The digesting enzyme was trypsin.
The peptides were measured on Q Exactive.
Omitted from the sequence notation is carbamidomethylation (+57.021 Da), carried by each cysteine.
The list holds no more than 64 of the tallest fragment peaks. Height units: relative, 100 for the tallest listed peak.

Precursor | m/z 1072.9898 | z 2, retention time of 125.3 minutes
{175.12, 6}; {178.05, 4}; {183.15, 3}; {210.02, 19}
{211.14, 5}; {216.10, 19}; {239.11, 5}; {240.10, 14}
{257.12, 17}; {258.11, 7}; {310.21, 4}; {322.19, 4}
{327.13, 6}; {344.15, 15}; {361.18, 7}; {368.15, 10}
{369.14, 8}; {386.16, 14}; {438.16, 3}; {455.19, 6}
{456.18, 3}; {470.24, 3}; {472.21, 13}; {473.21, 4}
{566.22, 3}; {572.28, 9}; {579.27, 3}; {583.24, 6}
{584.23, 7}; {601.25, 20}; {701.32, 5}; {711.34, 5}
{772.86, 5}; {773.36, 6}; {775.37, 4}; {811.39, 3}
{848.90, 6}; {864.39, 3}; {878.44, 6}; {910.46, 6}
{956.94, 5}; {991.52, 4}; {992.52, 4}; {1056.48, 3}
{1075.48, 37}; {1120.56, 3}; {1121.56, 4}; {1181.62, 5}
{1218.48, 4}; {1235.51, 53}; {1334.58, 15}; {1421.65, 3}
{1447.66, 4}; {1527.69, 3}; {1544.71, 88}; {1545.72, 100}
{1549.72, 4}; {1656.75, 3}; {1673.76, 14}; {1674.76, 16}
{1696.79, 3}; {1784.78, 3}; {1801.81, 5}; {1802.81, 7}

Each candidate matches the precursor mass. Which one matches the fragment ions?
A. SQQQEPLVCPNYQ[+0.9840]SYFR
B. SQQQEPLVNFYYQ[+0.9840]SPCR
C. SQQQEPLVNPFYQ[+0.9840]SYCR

Final answer: A, SQQQEPLVCPNYQ[+0.9840]SYFR. The matched b and y ions number 19 for A, 14 for B and 15 for C.

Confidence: 99%
Fragment annotation: 175.12 [y1] | 322.19 [y2] | 572.28 [y4] | 701.32 [y5] | 864.39 [y6] | 1075.48 [y8] | 1235.51 [y9] | 1334.58 [y10] | 1447.66 [y11] | 1544.71 [y12] | 772.86 [y12(2+)] | 1673.76 [y13] | 1801.81 [y14] | 216.10 [b2] | 344.15 [b3] | 472.21 [b4] | 601.25 [b5] | 811.39 [b7] | 910.46 [b8] | 1218.48 [y9-17] | 1527.69 [y12-17] | 1784.78 [y14-17] | 327.13 [b3-17] | 455.19 [b4-17] | 583.24 [b5-18] | 584.23 [b5-17] | 183.15 [internal PL-28] | 211.14 [internal PL] | 240.10 [internal QE-18] | 257.12 [internal QQ] | 258.11 [internal QE] | 310.21 [internal PLV] | 368.15 [internal QQE-18] | 386.16 [internal QQE] | 470.24 [internal PLVC] | 773.36 [y12(2+) isotope] | 1545.72 [y12 isotope] | 1674.76 [y13 isotope] | 1802.81 [y14 isotope]